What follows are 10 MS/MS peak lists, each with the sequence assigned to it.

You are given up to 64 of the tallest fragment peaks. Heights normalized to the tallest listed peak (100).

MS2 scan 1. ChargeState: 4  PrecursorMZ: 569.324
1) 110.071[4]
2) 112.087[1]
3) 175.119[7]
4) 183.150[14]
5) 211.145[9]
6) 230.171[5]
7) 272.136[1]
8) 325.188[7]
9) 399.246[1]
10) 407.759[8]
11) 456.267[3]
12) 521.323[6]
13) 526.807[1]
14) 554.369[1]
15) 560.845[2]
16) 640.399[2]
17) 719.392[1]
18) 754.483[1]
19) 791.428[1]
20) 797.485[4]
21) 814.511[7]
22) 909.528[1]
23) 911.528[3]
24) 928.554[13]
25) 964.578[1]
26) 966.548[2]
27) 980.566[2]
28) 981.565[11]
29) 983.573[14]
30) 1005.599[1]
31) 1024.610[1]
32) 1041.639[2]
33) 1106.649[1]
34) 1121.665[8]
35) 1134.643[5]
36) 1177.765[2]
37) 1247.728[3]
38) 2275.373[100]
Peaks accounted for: 175.119 y1, 791.428 y7, 1005.599 b5, 1134.643 b6, 1247.728 b7, 1106.649 a6, 110.071 Imm-H, 112.087 Imm-R-NH3, 230.171 whole tag
Shortlist:
  [TMT6plex]-TTSK[TMT6plex]EELHVLESLSSR | 0.90
Calculated mass: 2273.2633 Da | Backbone bonds with an ion: 5 of 15 | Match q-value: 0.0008 | Source protein: Protein SLX4IP (SLX4IP, Q5VYV7)

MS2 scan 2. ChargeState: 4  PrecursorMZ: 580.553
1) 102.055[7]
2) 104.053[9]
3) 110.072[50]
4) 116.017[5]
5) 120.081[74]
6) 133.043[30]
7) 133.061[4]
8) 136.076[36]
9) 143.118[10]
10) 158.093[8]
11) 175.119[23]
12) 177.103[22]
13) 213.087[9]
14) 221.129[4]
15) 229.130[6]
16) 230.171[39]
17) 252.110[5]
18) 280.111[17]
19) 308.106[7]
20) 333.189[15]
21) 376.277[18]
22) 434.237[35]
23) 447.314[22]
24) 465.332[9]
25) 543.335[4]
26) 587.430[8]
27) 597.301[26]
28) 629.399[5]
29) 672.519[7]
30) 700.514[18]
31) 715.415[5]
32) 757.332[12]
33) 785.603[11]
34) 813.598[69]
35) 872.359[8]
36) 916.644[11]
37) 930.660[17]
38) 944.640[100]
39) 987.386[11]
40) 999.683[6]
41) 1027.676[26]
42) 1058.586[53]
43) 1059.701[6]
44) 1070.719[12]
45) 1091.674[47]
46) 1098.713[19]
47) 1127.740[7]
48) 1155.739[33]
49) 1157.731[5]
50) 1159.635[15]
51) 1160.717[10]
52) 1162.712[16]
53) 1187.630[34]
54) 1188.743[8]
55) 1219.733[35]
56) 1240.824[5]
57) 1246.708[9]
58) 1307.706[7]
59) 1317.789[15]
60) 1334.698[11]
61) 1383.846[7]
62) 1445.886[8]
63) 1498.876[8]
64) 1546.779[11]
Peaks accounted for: 175.119 y1, 333.189 y3, 434.237 y4, 597.301 y5, 757.332 y6, 872.359 y7, 987.386 y8, 587.430 b1, 700.514 b2, 813.598 b3, 944.640 b4, 1091.674 b5, 1162.712 b6, 1219.733 b7, 158.093 y1-NH3, 229.130 y2-NH3, 1027.676 b5-CH4SO, 1098.713 b6-CH4SO, 1155.739 b7-CH4SO, 1383.846 b9-CH4SO, 715.415 b9-H2O^2, 1498.876 b10-CH4SO, 672.519 a2, 785.603 a3, 916.644 a4, 104.053 Imm-M, 133.043 Imm-C(cam), 136.076 Imm-Y, 230.171 whole tag
Shortlist:
  [TMT6plex]-K[TMT6plex]LLMM[Oxidation]AGIDDC[Carbamidomethyl]YTSAR | 0.95
  [TMT6plex]-K[TMT6plex]LLM[Oxidation]MAGIDDC[Carbamidomethyl]YTSAR | 0.05
Same sequence; the site is what is uncertain.
Calculated mass: 2318.1838 Da | Backbone bonds with an ion: 14 of 15 | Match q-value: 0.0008 | Source protein: Small ribosomal subunit protein uS5 (RPS2, P15880)

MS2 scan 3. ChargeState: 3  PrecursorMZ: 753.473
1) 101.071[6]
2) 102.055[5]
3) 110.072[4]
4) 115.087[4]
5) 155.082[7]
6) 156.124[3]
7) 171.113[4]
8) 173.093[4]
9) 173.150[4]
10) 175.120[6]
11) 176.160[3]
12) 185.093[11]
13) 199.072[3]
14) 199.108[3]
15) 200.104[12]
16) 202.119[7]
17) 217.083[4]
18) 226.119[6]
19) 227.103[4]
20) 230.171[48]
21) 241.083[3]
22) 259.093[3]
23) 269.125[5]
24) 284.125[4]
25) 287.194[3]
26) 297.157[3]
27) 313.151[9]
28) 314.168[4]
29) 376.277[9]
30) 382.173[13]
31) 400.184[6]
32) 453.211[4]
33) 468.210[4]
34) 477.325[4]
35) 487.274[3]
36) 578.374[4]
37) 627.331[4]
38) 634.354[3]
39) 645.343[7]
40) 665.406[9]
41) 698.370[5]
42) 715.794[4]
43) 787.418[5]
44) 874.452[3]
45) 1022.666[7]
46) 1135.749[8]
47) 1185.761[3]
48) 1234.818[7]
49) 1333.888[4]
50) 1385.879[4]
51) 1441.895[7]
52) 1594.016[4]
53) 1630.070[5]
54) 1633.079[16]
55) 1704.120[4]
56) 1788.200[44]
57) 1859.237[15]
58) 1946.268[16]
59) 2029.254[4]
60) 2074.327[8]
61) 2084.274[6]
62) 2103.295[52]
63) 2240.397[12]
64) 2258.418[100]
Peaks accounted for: 376.277 y1, 477.325 y2, 578.374 y3, 665.406 y4, 1022.666 y5, 1135.749 y6, 1234.818 y7, 1333.888 y8, 1788.200 y10, 1859.237 y11, 1946.268 y12, 2074.327 y13, 715.794 y14^3, 185.093 b2, 313.151 b3, 400.184 b4, 1594.016 b11, 382.173 b4-H2O, 453.211 b5-H2O, 2258.418 precursor, 101.071 Imm-Q, 230.171 whole tag
Shortlist:
  [Acetyl]-AAQSAPK[TMT6plex]VVLK[TMT6plex]STTK[TMT6plex] | 0.99
Calculated mass: 2257.3978 Da | Backbone bonds with an ion: 13 of 14 | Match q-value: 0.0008 | Source protein: Chromatin target of PRMT1 protein (CHTOP, Q9Y3Y2)

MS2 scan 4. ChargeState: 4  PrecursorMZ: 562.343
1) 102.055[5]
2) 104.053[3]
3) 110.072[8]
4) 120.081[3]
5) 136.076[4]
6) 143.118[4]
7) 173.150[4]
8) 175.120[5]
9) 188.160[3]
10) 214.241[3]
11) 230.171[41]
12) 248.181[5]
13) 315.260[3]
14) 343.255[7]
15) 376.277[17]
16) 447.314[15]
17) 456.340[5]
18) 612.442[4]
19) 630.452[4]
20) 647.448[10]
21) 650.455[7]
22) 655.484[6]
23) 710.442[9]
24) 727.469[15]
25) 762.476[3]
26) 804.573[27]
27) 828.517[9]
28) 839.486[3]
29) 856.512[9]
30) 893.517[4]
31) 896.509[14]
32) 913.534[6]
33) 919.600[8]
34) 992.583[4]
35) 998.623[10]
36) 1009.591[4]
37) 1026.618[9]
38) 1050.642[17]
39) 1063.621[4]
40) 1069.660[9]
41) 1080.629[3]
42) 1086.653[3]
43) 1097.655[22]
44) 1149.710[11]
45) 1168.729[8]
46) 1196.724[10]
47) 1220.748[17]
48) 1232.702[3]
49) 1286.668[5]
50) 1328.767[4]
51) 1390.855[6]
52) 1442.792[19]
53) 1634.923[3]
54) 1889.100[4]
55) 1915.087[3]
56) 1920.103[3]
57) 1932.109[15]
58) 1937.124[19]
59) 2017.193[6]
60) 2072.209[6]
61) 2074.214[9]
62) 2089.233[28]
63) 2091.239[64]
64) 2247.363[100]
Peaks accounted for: 376.277 y1, 447.314 y2, 804.573 y3, 919.600 y4, 1050.642 y5, 1149.710 y6, 1220.748 y7, 1390.855 y9, 1634.923 y11, 343.255 b1, 456.340 b2, 612.442 b3, 727.469 b4, 856.512 b5, 913.534 b6, 1026.618 b7, 1097.655 b8, 1196.724 b9, 1442.792 b11, 710.442 b4-NH3, 839.486 b5-NH3, 896.509 b6-NH3, 1009.591 b7-NH3, 1080.629 b8-NH3, 315.260 a1, 828.517 a5, 998.623 a7, 1069.660 a8, 1168.729 a9, 102.055 Imm-E, 104.053 Imm-M, 230.171 whole tag
Shortlist:
  [TMT6plex]-LIRDEGLAVMDK[TMT6plex]AK[TMT6plex] | 0.99
Calculated mass: 2245.3437 Da | Backbone bonds with an ion: 13 of 13 | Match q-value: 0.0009 | Source protein: Aspartyl/asparaginyl beta-hydroxylase (ASPH, Q12797)

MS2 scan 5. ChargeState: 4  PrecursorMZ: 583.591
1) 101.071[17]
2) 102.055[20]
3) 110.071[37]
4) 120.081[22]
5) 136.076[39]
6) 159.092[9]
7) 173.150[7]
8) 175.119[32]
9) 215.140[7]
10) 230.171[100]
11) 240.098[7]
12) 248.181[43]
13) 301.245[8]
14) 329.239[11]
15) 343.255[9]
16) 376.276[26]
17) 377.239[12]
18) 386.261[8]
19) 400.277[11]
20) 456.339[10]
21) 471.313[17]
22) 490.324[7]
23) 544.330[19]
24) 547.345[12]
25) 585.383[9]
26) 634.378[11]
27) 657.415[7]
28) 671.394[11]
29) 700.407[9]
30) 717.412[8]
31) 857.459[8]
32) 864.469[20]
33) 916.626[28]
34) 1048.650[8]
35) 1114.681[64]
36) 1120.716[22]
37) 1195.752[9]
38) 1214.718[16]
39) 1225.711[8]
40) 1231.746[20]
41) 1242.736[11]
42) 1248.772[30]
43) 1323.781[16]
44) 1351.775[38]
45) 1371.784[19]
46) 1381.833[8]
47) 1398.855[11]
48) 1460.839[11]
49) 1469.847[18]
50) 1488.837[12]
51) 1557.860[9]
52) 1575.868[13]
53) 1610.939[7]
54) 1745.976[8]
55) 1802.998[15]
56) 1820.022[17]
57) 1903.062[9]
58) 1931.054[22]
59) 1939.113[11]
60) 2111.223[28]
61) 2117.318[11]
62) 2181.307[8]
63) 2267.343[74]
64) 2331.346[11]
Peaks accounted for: 175.119 y1, 1398.855 y9, 329.239 b1, 544.330 b3, 657.415 b4, 1195.752 y8-NH3, 1381.833 y9-NH3, 1610.939 y11-CH4SO, 1939.113 y14-CH4SO, 301.245 a1, 2331.346 precursor, 101.071 Imm-Q, 102.055 Imm-E, 159.092 Imm-W, 230.171 whole tag
Shortlist:
  [TMT6plex]-VSQLM[Oxidation]EWTNK[TMT6plex]RPVIR | 0.90
Calculated mass: 2330.3299 Da | Backbone bonds with an ion: 5 of 14 | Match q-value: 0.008 | Source protein: Dolichyl-diphosphooligosaccharide--protein glycosyltransferase subunit MAGT1 (MAGT1, Q9H0U3)

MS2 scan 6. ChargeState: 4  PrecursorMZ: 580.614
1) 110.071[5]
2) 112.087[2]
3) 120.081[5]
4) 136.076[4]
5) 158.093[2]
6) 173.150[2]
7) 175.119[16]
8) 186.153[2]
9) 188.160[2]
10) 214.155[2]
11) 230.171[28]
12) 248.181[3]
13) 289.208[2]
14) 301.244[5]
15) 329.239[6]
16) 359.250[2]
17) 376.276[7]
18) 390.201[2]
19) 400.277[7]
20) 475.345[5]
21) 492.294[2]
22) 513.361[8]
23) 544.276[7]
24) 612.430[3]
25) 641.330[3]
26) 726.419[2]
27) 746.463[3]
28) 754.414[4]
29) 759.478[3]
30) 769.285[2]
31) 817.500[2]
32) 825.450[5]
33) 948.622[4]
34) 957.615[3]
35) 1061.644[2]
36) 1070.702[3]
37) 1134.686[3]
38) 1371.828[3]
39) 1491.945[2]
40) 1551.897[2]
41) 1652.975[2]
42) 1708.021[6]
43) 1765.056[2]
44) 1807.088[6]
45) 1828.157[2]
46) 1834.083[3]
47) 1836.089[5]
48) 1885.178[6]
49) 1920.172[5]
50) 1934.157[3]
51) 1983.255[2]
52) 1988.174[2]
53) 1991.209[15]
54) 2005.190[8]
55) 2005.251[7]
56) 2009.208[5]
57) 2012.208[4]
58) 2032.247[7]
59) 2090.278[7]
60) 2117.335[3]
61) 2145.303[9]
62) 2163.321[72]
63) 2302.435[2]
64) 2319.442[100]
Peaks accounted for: 175.119 y1, 492.294 y4, 948.622 y6, 1134.686 y8, 1491.945 y9, 1708.021 y11, 1807.088 y12, 1920.172 y13, 1991.209 y14, 329.239 b1, 400.277 b2, 513.361 b3, 612.430 b4, 1371.828 b9, 1828.157 b11, 1885.178 b12, 2032.247 b13, 158.093 y1-NH3, 301.244 a1, 2319.442 precursor, 112.087 Imm-R-NH3, 120.081 Imm-F, 230.171 whole tag
Shortlist:
  [TMT6plex]-VAIVSEK[TMT6plex]GEVK[TMT6plex]GFLR | 0.99
Calculated mass: 2318.4294 Da | Backbone bonds with an ion: 11 of 14 | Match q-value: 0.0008 | Source protein: Kinesin-like protein KIF1A (KIF1A, Q12756)

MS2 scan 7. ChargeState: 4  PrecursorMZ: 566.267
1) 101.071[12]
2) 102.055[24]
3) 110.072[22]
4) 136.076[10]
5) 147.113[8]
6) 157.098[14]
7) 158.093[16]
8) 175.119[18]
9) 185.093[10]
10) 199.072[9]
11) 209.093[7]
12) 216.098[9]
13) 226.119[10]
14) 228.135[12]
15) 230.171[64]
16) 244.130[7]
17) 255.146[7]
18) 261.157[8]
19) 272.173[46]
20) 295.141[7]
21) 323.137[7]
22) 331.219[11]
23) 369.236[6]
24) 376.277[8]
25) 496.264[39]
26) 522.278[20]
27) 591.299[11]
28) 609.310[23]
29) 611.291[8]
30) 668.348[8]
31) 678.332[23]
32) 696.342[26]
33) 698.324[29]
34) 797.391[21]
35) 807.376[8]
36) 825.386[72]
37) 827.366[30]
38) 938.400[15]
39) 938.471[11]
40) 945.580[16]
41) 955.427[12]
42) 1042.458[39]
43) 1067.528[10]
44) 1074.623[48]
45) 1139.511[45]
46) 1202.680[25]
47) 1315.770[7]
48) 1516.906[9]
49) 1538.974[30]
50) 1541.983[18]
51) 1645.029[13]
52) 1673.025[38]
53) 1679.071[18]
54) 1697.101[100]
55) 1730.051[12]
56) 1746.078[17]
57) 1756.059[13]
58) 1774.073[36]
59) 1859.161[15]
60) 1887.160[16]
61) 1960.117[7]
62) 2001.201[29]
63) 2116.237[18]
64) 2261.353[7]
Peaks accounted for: 175.119 y1, 272.173 y2, 496.264 y4, 611.291 y5, 698.324 y6, 827.366 y7, 955.427 y8, 1042.458 y9, 1139.511 y10, 522.278 b2, 609.310 b3, 696.342 b4, 825.386 b5, 938.471 b6, 158.093 y1-NH3, 255.146 y2-NH3, 938.400 y8-NH3, 591.299 b3-H2O, 678.332 b4-H2O, 807.376 b5-H2O, 331.219 a1, 668.348 a4, 797.391 a5, 157.098 int(PS-CO), 185.093 int(PS), 216.098 int(SQ), 228.135 int(LN), 101.071 Imm-Q, 102.055 Imm-E, 110.072 Imm-H, 136.076 Imm-Y, 230.171 whole tag
Shortlist:
  [TMT6plex]-EYSSELNAPSQESDSHPR | 0.99
Calculated mass: 2261.0399 Da | Backbone bonds with an ion: 14 of 17 | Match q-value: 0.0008 | Source protein: RNA-binding protein 25 (RBM25, P49756)

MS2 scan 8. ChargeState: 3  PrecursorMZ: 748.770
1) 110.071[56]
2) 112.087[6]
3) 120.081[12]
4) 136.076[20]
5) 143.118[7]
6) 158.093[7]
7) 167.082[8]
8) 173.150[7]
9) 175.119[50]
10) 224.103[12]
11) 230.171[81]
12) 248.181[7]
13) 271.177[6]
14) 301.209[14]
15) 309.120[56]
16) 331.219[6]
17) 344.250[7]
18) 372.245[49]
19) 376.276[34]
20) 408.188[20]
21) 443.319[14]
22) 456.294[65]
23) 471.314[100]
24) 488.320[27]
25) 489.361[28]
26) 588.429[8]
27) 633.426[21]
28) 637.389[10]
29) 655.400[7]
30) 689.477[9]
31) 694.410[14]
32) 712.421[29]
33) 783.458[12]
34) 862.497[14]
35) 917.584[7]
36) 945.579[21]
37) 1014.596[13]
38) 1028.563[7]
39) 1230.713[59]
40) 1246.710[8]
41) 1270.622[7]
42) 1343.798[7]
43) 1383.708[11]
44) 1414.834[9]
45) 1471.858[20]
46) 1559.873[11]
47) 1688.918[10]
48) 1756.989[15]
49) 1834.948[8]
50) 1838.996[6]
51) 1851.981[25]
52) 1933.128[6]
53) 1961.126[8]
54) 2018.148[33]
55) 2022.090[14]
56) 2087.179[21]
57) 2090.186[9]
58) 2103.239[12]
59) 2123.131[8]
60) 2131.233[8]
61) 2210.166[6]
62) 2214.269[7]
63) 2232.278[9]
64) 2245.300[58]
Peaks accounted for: 175.119 y1, 488.320 y4, 1014.596 y10, 331.219 b1, 945.579 b4, 1230.713 b7, 1343.798 b8, 1414.834 b9, 1471.858 b10, 1756.989 b13, 158.093 y1-NH3, 271.177 y2-NH3, 917.584 a4, 112.087 Imm-R-NH3, 230.171 whole tag
Shortlist:
  [TMT6plex]-TQK[TMT6plex]EIGDIAGVADVTIR | 0.99
Calculated mass: 2243.2891 Da | Backbone bonds with an ion: 8 of 16 | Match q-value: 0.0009 | Source protein: Transcription initiation factor IIB (GTF2B, Q00403)

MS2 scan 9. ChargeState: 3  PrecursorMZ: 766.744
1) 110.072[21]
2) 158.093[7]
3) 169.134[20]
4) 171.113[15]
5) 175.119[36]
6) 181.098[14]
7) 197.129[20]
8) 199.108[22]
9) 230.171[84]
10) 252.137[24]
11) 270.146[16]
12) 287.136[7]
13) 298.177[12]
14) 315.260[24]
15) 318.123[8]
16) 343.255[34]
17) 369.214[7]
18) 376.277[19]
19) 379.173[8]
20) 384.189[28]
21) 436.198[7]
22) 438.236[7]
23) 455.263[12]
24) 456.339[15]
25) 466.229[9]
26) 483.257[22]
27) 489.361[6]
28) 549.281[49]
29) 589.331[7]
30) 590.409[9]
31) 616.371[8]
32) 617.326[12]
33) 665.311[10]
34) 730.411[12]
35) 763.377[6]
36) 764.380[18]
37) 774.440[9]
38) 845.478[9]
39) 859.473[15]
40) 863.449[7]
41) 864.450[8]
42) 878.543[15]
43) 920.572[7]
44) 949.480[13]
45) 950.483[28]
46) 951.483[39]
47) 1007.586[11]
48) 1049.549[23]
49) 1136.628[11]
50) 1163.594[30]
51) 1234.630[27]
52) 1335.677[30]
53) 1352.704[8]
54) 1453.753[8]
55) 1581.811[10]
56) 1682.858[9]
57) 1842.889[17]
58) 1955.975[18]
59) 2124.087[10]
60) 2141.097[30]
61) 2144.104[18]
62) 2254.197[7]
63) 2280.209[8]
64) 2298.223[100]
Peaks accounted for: 175.119 y1, 878.543 y6, 1007.586 y7, 1136.628 y8, 1352.704 y10, 1453.753 y11, 1581.811 y13, 1682.858 y14, 1842.889 y15, 1955.975 y16, 343.255 b1, 456.339 b2, 616.371 b3, 774.440 b5, 845.478 b6, 158.093 y1-NH3, 1335.677 y10-NH3, 315.260 a1, 2298.223 precursor, 230.171 whole tag
Shortlist:
  [TMT6plex]-IIC[Carbamidomethyl]TGATSEEEAK[TMT6plex]FGAR | 0.99
Calculated mass: 2297.2091 Da | Backbone bonds with an ion: 11 of 16 | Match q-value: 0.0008 | Source protein: TATA box-binding protein-like 1 (TBPL1, P62380)

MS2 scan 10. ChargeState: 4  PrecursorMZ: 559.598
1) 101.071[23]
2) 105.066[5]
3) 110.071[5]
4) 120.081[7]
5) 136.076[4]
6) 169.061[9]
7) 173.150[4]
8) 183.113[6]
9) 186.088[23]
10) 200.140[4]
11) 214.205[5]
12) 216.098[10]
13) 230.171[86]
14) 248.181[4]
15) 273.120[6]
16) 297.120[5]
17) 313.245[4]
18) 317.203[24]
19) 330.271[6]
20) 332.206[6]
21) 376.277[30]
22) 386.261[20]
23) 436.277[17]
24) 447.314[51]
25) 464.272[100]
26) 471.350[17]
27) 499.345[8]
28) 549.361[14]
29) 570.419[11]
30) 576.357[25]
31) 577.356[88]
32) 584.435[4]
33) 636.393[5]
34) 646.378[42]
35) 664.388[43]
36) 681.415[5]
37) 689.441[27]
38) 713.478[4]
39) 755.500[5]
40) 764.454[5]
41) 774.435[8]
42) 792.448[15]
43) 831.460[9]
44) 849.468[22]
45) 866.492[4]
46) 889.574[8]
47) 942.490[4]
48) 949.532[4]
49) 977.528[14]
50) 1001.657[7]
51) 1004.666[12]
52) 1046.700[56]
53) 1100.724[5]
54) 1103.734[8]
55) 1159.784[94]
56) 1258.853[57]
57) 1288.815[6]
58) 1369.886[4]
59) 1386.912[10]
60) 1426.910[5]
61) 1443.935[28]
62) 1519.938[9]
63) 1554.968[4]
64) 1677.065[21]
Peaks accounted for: 376.277 y1, 447.314 y2, 576.357 y3, 689.441 y4, 1046.700 y5, 1159.784 y6, 1258.853 y7, 1386.912 y8, 1443.935 y9, 317.203 b1, 464.272 b2, 577.356 b3, 664.388 b4, 792.448 b5, 849.468 b6, 977.528 b7, 1369.886 y8-NH3, 1426.910 y9-NH3, 1554.968 y10-NH3, 646.378 b4-H2O, 774.435 b5-H2O, 831.460 b6-H2O, 436.277 a2, 549.361 a3, 636.393 a4, 764.454 a5, 949.532 a7, 186.088 int(QG), 216.098 int(SQ), 273.120 int(SQG), 471.350 int(LK[TMT6plex]), 570.419 int(VLK[TMT6plex]), 584.435 int(LK[TMT6plex]L), 713.478 int(LK[TMT6plex]LE), 101.071 Imm-Q, 120.081 Imm-F, 230.171 whole tag
Shortlist:
  [TMT6plex]-SFLSQGQVLK[TMT6plex]LEAK[TMT6plex] | 0.99
Calculated mass: 2234.3607 Da | Backbone bonds with an ion: 13 of 13 | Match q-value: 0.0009 | Source protein: ATP synthase peripheral stalk subunit OSCP, mitochondrial (ATP5PO, P48047)

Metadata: Species of origin: Homo sapiens. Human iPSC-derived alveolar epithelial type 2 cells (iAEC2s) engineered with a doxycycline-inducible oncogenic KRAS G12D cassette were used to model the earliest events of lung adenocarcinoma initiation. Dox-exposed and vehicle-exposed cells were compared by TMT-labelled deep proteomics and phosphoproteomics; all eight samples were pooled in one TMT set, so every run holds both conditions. Digestion was done with trypsin. Instrument used: Q Exactive HF-X. Note that fragments of known charge are reported as if singly charged.